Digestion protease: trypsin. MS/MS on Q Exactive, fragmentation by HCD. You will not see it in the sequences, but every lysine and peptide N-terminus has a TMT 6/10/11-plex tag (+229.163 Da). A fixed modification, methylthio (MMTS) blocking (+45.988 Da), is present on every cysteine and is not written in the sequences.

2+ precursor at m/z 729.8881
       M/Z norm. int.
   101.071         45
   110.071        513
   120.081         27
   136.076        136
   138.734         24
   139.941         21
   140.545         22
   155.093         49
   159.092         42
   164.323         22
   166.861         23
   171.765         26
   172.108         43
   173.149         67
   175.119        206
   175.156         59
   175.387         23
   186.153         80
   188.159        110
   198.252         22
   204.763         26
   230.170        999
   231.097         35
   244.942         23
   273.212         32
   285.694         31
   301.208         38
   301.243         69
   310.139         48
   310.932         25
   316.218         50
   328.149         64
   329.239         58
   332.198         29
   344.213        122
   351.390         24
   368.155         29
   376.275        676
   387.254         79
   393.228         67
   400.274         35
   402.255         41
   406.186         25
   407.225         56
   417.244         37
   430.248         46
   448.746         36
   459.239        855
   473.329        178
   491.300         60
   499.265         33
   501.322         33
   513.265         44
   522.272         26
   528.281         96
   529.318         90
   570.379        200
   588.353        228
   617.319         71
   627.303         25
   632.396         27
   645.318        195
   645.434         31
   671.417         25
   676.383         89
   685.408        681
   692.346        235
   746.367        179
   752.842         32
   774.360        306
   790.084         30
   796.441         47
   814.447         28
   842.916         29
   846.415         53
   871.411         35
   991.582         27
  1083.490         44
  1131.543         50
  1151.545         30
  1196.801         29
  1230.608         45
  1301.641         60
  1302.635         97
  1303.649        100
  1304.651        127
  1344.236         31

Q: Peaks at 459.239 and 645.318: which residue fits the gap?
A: Measured gap 186.079 versus residue mass 186.079: a match to tryptophan (W).

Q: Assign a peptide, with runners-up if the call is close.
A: NDWEPPDK, probability 0.99

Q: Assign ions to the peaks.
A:
376.275,y1
491.300,y2
588.353,y3
685.408,y4
814.447,y5
344.213,b1
459.239,b2
645.318,b3
774.360,b4
871.411,b5
1083.490,b7
796.441,y5-H2O
627.303,b3-H2O
316.218,a1
617.319,a3
746.367,a4
310.139,int. PPD
159.092,imm(W)
230.170,intact tag

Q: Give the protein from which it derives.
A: Sorbin and SH3 domain containing 1 (SORBS1, A0A5F9CJZ8), residues 515 to 522.

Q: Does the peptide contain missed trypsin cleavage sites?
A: Zero.